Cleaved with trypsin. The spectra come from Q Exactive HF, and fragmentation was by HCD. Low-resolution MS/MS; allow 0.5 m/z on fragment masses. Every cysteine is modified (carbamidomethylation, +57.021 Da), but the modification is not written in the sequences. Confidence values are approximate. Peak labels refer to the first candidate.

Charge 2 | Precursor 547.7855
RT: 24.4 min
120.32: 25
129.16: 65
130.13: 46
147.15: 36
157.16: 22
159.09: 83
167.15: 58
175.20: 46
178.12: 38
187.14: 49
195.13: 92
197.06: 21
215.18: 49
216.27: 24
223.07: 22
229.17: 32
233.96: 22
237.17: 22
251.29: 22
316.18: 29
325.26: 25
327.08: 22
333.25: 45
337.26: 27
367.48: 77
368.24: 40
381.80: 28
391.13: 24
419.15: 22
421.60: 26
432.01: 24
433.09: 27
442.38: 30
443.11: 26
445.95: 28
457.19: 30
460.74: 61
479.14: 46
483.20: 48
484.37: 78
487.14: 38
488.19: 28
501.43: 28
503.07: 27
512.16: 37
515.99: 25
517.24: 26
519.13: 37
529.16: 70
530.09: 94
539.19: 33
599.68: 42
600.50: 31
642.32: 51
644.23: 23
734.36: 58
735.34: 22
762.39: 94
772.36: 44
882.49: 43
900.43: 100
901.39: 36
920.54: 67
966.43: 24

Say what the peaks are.
147.15 -> y1+ +K | 333.25 -> y2+ +W | 519.13 -> y3+ +W | 772.36 -> y5+ +RP | 900.43 -> y6+ +Q | 195.13 -> b2+ +GH | 479.14 -> b4+ +QR | 762.39 -> b6+ +PW | 381.80 -> b6++ | 129.16 -> y1-H2O+ | 316.18 -> y2-NH3+ | 167.15 -> a2+ | 539.19 -> parent-H2O++ | 159.09 -> immonium W | 901.39 -> y6+ isotope

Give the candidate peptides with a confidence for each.
GHQRPWWK
ID confidence: 0.99
Alternative assignments: none close

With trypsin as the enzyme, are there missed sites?
Zero missed sites.